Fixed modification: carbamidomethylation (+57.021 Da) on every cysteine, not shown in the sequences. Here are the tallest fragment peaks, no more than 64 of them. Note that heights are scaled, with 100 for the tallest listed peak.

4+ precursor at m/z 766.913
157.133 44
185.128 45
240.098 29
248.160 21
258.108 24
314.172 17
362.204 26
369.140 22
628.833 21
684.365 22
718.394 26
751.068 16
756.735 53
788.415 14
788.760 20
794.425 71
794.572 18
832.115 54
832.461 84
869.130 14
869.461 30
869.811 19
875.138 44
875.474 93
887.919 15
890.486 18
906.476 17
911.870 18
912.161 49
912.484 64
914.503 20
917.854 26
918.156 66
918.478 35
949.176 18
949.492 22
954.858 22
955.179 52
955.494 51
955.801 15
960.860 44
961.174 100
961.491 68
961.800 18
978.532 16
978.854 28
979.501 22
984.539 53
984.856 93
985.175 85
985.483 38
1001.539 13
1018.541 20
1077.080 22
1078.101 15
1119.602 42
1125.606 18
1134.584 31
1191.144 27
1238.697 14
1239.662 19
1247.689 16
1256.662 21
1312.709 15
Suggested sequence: IAEQELLDASERVQLLHTQNTSLINTK
Confidence: 0.99
Matched intensity: 36%; Backbone bonds with an ion: 13 of 26; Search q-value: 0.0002; Observed mass: 3063.623 Da; Residues whose order the peaks leave open: I1-A2, A9-L16, N20-I24, T26-K27
Ion assignments: 248.160 = y2, 362.204 = y3, 890.486 = y8, 1018.541 = y9, 1119.602 = y10, 1256.662 = y11, 628.833 = y11^2+, 1077.080 = y19^2+, 718.394 = y19^3+, 1134.584 = y20^2+, 756.735 = y20^3+, 1191.144 = y21^2+, 794.425 = y21^3+, 1247.689 = y22^2+, 832.115 = y22^3+, 875.138 = y23^3+, 185.128 = b2, 314.172 = b3, 684.365 = b6, 1001.539 = y9-NH3, 1125.606 = y20-H2O^2+, 1238.697 = y22-H2O^2+, 157.133 = a2, 875.474 = y23^3+ isotope

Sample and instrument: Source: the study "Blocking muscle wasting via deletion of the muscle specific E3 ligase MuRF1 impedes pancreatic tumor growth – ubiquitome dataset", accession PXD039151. The biological material was derived from Mus musculus. Recorded for this sample: material: tibialis anterior muscle (pooled); extract: diGly (K-ε-GG) ubiquitin remnant peptide enrichment. Proteins were cut into peptides with trypsin. Precursors were fragmented using HCD; instrument: Orbitrap Fusion Lumos.